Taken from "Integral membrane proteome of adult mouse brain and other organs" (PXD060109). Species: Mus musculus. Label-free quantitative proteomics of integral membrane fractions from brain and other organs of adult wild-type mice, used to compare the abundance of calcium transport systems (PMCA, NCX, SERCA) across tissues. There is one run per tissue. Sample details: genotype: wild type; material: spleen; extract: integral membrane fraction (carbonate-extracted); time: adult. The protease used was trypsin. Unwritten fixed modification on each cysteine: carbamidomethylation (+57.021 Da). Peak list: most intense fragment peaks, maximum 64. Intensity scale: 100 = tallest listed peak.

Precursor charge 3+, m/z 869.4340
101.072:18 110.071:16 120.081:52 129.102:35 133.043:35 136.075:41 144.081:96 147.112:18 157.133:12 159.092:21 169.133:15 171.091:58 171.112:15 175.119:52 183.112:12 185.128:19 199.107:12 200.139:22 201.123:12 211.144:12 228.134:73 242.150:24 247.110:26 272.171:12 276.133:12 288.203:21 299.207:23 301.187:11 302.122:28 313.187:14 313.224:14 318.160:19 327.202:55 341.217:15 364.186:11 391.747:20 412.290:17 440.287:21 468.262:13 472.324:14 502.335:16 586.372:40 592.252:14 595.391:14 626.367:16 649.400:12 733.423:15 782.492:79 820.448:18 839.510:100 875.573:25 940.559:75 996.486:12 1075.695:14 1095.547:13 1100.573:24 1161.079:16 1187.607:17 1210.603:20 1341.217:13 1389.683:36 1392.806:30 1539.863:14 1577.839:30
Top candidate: GGLVLWCFQGVSDSCTGPVNALIR (confidence 99%)
Mods: only the fixed ones
Formula: C114H180N32O34S2
Error: +0.8 ppm
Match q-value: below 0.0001
Protein match: Signal recognition particle receptor subunit alpha (Srpra, Q9DBG7)
Residues: 11-34
Neutral mass: 2605.280 Da
Residues the ladder does not order: G1-L3, C7-V11, S12-D13, S14-C15, P18-V19, A21-L22
Matched peaks: imm Q = 101.072, imm F = 120.081, imm C(cam) = 133.043, int AL-CO = 157.133, imm W = 159.092, int GL = 171.112, y1 = 175.119, int AL = 185.128, a3 = 200.139, b3 = 228.134, int FQ = 276.133, y2 = 288.203, a4 = 299.207, b4 = 327.202, y7^2+ = 391.747, a5 = 412.290, b5 = 440.287, y4 = 472.324, y5 = 586.372, b6 = 626.367, y7 = 782.492, y8 = 839.510, y9 = 940.559, y11 = 1187.607, y13 = 1389.683